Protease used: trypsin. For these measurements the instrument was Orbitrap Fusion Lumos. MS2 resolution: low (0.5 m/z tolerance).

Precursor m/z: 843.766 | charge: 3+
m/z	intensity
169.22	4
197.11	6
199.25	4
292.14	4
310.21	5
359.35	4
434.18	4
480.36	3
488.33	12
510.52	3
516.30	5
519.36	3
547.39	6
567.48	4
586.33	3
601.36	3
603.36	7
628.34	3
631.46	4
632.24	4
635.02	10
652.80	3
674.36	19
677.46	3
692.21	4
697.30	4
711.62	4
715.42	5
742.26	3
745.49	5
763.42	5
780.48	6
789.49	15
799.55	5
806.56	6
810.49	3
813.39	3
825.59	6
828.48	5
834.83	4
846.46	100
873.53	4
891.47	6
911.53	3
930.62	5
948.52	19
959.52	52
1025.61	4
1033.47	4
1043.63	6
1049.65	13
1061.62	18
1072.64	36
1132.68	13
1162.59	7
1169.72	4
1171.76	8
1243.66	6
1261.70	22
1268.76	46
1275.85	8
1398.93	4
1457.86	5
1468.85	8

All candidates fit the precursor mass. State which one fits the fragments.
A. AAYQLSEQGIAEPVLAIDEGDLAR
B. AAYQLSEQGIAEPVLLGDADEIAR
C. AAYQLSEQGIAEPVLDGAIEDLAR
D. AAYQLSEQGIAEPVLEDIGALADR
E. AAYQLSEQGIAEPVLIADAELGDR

B, that is, AAYQLSEQGIAEPVLLGDADEIAR.

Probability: 0.99
Explained peaks: y3 at 359.35, y4 at 488.33, y5 at 603.36, y6 at 674.36, y7 at 789.49, y8 at 846.46, y9 at 959.52, y9(2+) at 480.36, y10 at 1072.64, y11 at 1171.76, y12 at 1268.76, y12(2+) at 635.02, y14 at 1468.85, b4 at 434.18, b5 at 547.39, b7 at 763.42, b8 at 891.47, b9 at 948.52, b10 at 1061.62, b11 at 1132.68, b12 at 1261.70, b12(2+) at 631.46, b14 at 1457.86, y8-H2O at 828.48, b7-H2O at 745.49, b8-H2O at 873.53, b10-H2O at 1043.63, b12-H2O at 1243.66, a5 at 519.36